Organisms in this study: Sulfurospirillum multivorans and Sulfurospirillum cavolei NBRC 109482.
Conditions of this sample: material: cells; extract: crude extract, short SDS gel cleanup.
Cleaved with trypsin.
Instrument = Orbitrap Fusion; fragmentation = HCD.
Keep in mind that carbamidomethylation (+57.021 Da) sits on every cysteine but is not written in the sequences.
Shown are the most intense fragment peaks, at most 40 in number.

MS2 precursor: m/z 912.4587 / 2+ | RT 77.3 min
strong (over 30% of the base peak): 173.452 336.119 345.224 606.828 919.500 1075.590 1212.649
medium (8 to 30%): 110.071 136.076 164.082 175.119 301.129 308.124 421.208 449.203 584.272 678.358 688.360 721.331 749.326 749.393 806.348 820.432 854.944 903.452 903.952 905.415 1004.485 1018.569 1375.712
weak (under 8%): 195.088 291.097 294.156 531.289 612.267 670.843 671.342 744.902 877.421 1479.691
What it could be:
- N[Deamidated]GYLYHGVVAAFADGLR (confidence 99%)
PTMs: deamidation on N1
Chemical formula: C84H122N22O24
Theoretical neutral mass: 1822.9002 Da
Share of listed intensity explained: 92%
Backbone bonds with an ion: 13 of 16
Source protein: Large ribosomal subunit protein uL18 (rplR, A0AA86ANT6)
Marked peaks:
- y11, 1075.590
- y3, 345.224
- y12, 1212.649
- y12^2, 606.828
- y9, 919.500
- b3, 336.119
- y8, 820.432
- b6, 749.326
- Imm-Y, 136.076
- y10, 1018.569
- y13, 1375.712
- b4, 449.203
- b8, 905.415
- y16^2, 854.944
- p-NH3^2, 903.952
- y7, 749.393
- y13^2, 688.360
- a5, 584.272
- Imm-H, 110.071
- a4, 421.208
- b7, 806.348
- b9, 1004.485
- a6, 721.331
- internal YH, 301.129
- y1, 175.119
- y6, 678.358
- p-H2O^2, 903.452
- a3, 308.124
- b5, 612.267
- b14, 1479.691
- y14^2, 744.902
- internal HGV, 294.156
- internal HG, 195.088
- y5, 531.289
- a8, 877.421